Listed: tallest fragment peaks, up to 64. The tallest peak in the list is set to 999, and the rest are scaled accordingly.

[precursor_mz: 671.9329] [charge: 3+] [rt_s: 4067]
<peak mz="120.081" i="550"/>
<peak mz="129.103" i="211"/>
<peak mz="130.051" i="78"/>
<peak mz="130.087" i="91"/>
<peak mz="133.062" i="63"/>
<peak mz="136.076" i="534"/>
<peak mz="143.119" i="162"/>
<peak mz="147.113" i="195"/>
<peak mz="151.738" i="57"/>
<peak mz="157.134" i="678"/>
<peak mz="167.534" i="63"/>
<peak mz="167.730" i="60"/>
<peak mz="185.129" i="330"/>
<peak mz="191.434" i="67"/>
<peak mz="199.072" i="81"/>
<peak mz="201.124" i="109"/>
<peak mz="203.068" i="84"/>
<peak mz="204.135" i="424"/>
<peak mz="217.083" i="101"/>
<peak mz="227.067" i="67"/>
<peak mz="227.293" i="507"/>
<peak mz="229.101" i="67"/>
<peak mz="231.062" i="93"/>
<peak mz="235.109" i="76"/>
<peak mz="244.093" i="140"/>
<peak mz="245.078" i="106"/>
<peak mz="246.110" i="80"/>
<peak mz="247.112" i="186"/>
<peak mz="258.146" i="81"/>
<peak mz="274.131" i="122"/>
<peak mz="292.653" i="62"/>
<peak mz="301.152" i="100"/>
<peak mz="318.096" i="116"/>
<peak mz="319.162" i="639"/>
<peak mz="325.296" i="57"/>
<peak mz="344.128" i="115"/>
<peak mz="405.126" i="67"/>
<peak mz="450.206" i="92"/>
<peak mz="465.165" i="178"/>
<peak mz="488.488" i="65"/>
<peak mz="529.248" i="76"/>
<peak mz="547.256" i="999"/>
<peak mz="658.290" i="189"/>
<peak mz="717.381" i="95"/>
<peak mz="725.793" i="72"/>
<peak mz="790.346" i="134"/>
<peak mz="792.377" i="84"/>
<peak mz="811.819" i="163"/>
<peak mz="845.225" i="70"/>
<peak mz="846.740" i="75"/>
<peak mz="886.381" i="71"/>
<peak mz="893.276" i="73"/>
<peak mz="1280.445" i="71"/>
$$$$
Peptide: AIFSDDSEDDEDQPMN(deam)GK - probable, 90%
Molecular formula: C81H120N20O38S | Explained intensity: 66% | Backbone bonds with an ion: 7 of 17 | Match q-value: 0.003 | Measured neutral mass: 2012.777 Da
What each peak is: 547.256 is y5; 157.134 is a2; 319.162 is y3; 120.081 is Imm-F; 204.135 is y2; 185.129 is b2; 129.103 is y1-H2O; 147.113 is y1; 658.290 is y6-NH3; 465.165 is int FSDD; 244.093 is int DQ; 790.346 is y7; 274.131 is y5²⁺; 318.096 is int SDD; 344.128 is int PMN(deam); 245.078 is int ED; 217.083 is int SE; 301.152 is y3-H2O; 231.062 is int DD; 450.206 is y4; 130.087 is y1-NH3; 203.068 is int SD; 199.072 is int SE-H2O; 235.109 is int FS; 227.067 is int ED-H2O; 229.101 is int PM; 405.126 is int SDDS

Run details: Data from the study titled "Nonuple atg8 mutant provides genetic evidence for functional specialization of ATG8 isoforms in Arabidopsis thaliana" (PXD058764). Taxonomy: Arabidopsis thaliana. The sample: strain: Col-0; material: seedlings, 7-day-old; extract: streptavidin pull-down of biotinylated proteins, on-bead trypsin digest. The proteins were cleaved with trypsin. The instrument in this experiment was Orbitrap Exploris 480; ions were fragmented by HCD.